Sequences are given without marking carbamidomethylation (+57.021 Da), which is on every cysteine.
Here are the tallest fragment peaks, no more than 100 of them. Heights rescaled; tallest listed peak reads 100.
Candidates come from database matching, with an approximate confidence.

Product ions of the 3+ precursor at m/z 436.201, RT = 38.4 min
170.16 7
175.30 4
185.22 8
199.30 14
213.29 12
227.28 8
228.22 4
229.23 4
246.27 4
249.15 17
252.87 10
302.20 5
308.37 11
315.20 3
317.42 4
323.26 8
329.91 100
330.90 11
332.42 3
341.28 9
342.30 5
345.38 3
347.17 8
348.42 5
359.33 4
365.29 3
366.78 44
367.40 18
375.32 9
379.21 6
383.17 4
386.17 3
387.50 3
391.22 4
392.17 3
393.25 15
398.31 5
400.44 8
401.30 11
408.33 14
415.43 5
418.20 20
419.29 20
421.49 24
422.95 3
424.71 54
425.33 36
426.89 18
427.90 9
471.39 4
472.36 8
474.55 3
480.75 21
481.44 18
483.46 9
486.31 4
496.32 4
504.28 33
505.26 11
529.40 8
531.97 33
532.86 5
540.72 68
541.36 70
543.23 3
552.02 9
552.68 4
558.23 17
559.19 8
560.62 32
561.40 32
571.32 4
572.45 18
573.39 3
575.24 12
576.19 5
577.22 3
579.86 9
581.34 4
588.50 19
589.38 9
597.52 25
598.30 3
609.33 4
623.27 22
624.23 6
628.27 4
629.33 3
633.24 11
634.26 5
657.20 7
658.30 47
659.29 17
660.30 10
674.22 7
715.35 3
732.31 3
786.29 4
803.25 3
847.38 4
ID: WCIDVEYGHK
Reliability: 90%
Chemical formula: C59H83N15O17S | Calculated mass: 1305.5812 Da | Explained intensity: 18%
Labelled peaks:
| m/z | ion |
|---|---|
| 252.87 | y4++ |
| 341.28 | y3 |
| 347.17 | b2 |
| 366.78 | y6++ |
| 393.25 | b6-H2O++ |
| 480.75 | y8++ |
| 504.28 | y4 |
| 505.26 | y4 13C |
| 560.62 | y9++ |
| 575.24 | b4 |
| 576.19 | b4 13C |
| 633.24 | y5 |
| 634.26 | y5 13C |
| 674.22 | b5 |
| 732.31 | y6 |
| 803.25 | b6 |
| 847.38 | y7 |

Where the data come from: This sample is of Chlamydomonas reinhardtii origin. Experimental condition: run type: fraction series; material: whole cells; fraction: 50. Proteolytic enzyme: trypsin. The technique used to fragment the peptides was CID. Fragment masses are of low resolution, good to about 0.5 m/z.